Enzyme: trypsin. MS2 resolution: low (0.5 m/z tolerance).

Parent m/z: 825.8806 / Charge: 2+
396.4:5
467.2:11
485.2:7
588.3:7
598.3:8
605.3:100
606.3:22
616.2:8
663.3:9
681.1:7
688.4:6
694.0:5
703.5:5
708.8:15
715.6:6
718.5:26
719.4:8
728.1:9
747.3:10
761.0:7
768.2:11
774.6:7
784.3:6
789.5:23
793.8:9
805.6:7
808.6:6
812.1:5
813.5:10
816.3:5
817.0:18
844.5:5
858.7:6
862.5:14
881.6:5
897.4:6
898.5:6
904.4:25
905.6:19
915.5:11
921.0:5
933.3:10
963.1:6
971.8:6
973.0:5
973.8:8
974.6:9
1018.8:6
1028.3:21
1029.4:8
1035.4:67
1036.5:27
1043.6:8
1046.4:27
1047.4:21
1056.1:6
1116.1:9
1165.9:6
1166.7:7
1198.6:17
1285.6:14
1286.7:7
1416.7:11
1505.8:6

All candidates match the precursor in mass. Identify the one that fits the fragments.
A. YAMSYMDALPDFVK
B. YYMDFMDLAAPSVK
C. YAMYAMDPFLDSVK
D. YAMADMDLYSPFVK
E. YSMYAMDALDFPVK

Answer: A (YAMSYMDALPDFVK).

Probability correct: 99%
Fragment matches: 598.3 b_5-18, 605.3 y_5, 606.3 y_5 M+1, 616.2 b_5, 708.8 y_12^2, 718.5 y_6, 719.4 y_6 M+1, 747.3 b_6, 789.5 y_7, 817.0 precursor-18^2, 904.4 y_8, 933.3 b_8, 1035.4 y_9, 1036.5 y_9 M+1, 1046.4 b_9, 1047.4 b_9 M+1, 1198.6 y_10, 1285.6 y_11, 1286.7 y_11 M+1, 1416.7 y_12